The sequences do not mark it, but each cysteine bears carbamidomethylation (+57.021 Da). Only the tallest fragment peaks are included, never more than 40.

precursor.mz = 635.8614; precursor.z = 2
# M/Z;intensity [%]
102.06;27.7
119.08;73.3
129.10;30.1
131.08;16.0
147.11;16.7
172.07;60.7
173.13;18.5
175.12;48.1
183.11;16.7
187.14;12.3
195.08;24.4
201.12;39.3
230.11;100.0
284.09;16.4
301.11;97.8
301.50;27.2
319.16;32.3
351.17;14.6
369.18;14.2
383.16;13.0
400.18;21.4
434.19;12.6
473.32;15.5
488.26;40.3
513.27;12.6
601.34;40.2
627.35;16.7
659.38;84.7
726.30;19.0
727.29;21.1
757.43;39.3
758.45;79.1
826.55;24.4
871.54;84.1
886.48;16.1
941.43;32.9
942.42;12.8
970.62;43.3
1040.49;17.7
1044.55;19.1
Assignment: NGEVLVGEVAKR (99%)
Error: +3.3 ppm
Backbone bonds with an ion: 7 of 11
Order not shown by the fragments: N1-G2, G7-E8, V9-K11
Assigned peaks: b_3 at 301.11; y_6 at 659.38; y_8 at 871.54; y_7 at 758.45; b_2 at 172.07; y_1 at 175.12; E immonium at 102.06; b_4 at 400.18; prec-17^2+ at 627.35; b_3-17 at 284.09; y_4 at 473.32; b_4-17 at 383.16; b_5 at 513.27

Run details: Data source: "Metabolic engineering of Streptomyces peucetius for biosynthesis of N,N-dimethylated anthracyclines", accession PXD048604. Sample from Streptomyces peucetius subsp. caesius. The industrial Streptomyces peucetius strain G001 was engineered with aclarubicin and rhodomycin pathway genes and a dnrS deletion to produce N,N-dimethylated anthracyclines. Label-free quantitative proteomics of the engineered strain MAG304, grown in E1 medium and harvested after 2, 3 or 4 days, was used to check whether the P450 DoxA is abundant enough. The proteins had been digested by trypsin. Instrument: Q Exactive HF, HCD.